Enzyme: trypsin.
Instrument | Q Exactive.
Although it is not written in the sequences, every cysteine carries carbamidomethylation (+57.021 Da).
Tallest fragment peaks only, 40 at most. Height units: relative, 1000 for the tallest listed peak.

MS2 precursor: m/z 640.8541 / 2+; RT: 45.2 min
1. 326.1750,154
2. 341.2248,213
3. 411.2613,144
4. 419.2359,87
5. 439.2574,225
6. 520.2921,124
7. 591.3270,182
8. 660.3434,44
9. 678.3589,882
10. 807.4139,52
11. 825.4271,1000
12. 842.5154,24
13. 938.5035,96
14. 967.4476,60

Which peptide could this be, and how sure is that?
QTLLFSATFPR, confident

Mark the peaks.
326.1750	b3-NH3
419.2359	y3
439.2574	b4-NH3
520.2921	y4
591.3270	y5
660.3434	y6-H2O
678.3589	y6
807.4139	y7-H2O
825.4271	y7
938.5035	y8

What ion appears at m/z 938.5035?
At m/z 938.5035 the ion is y8, which denotes the last 8 residues (LFSATFPR), charge 1+.

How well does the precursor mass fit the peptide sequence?
Taking 640.8535 as the calculated m/z, the error equals +0.9 ppm.